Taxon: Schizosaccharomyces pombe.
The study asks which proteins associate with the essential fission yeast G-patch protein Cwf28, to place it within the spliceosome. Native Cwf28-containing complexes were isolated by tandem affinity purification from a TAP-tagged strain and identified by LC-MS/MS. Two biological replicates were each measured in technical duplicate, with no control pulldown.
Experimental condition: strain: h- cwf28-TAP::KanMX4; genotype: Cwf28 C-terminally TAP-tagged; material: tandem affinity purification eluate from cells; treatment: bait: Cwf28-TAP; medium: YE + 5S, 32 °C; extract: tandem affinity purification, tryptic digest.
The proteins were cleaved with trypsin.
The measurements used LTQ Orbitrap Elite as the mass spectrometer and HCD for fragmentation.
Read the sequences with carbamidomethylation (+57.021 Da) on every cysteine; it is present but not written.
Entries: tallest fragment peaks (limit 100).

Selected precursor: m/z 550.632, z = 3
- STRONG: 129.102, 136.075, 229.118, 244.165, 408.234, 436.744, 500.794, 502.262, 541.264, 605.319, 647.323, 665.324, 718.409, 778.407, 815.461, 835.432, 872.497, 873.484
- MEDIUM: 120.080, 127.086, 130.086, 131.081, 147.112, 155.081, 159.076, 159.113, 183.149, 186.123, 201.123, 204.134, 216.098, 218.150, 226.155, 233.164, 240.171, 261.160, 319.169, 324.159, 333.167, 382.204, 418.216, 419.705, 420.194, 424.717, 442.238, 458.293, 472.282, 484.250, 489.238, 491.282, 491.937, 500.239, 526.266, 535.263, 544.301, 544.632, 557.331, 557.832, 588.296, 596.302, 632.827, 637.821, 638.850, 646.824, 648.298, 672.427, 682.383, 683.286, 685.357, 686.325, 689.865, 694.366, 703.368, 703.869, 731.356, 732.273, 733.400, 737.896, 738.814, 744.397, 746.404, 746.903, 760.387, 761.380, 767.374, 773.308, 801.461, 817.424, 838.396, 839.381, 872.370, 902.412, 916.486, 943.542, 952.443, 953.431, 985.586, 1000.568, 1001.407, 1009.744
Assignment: KASQSYIGPINSSIGK
Assignment confidence: 99%
Mods: none
Formula: C72H120N20O24
Calculated monoisotopic mass: 1648.8784 Da
Explained intensity: 45%
Cleavages seen: 10 of 15
Protein match: Pre-mRNA-splicing factor cwf10 (cwf10, O94316)
Peak labels:
147.112: y1
204.134: y2
159.113: y3^2
491.282: y5
605.319: y6
718.409: y7
815.461: y8
408.234: y8^2
436.744: y9^2
502.262: b5
665.324: b6
333.167: b6^2
778.407: b7
835.432: b8
418.216: b8^2
129.102: y1-H2O
130.086: y1-NH3
186.123: y2-H2O
588.296: y6-NH3
484.250: b5-H2O
648.298: b6-NH3
324.159: b6-H2O^2
761.380: b7-NH3
817.424: b8-H2O
544.632: precursor-H2O^3
127.086: internal GP-CO
131.081: internal AS-CO
155.081: internal GP
159.076: internal AS
201.123: internal SI
216.098: internal SQ
136.075: Y immonium